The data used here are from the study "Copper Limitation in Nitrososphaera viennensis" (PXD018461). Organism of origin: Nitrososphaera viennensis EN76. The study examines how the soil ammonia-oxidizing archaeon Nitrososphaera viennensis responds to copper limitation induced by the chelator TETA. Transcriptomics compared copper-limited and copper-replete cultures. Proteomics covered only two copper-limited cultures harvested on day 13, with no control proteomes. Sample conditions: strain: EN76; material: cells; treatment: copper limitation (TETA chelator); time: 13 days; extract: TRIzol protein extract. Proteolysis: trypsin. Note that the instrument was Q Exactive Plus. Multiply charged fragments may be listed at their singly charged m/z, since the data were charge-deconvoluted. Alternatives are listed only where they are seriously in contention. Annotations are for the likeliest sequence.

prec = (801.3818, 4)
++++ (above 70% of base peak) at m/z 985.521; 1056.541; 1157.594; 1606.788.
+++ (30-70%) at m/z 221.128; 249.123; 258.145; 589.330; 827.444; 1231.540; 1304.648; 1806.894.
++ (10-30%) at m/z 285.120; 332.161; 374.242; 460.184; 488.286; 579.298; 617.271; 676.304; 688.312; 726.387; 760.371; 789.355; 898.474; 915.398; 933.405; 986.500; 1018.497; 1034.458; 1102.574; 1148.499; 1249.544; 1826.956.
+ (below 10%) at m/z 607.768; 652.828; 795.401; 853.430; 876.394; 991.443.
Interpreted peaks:
* 374.242 = y3
* 488.286 = y4
* 589.330 = y5
* 726.387 = y6
* 827.444 = y7
* 898.474 = y8
* 985.521 = y9
* 1056.541 = y10
* 1157.594 = y11
* 579.298 = y11++
* 1304.648 = y12
* 652.828 = y12++
* 760.371 = y14++
* 1606.788 = y15
* 853.430 = y16++
* 1806.894 = y17
* 688.312 = b7
* 789.355 = b8
* 876.394 = b9
* 933.405 = b10
* 1034.458 = b11
* 1148.499 = b12
* 1249.544 = b13
* 258.145 = y2-NH3
* 915.398 = b10-H2O
* 1231.540 = b13-H2O
* 221.128 = internal TF-CO
* 249.123 = internal TF
Candidate peptides:
#1 ASGTYAHTSGTNTFTVSNTFTASATHTNVQK (98%)
Modified residues: none; Formula: C136H208N40O50; Monoisotopic mass: 3201.4963 Da; Precursor mass error: +0.6 ppm; Backbone bonds with an ion: 21 of 30; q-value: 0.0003; Protein match: Uncharacterized protein (NVIE_000970, A0A060HF89); Protein positions: 122-152; Organism: Nitrososphaera viennensis; Order not shown by the fragments: A1-H7, N18-T19, V29-K31